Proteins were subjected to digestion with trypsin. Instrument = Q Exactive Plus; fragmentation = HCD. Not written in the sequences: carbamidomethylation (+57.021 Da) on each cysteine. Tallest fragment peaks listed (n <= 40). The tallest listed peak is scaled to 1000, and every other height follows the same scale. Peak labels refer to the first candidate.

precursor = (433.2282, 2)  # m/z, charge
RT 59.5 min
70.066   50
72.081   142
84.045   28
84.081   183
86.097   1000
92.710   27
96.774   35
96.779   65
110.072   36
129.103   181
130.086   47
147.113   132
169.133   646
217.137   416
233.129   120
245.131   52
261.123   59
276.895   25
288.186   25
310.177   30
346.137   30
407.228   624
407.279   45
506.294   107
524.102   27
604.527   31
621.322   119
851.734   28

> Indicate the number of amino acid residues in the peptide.
Number of residues: 7.

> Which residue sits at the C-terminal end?
Lysine, i.e. K.

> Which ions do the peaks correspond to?
147.113	y1 +K
310.177	y2 +Y
407.228	y3 +P
506.294	y4 +V
621.322	y5 +D
245.131	b2 +LM
129.103	y1-H2O
130.086	y1-NH3
217.137	a2
233.129	internal-PY-CO
261.123	internal-PY
70.066	immonium P
72.081	immonium V
84.081	immonium K-NH3
86.097	immonium L/I

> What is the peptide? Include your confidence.
* LMDVPYK - 0.99

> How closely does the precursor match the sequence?
Computed m/z 433.2280, giving +0.4 ppm error.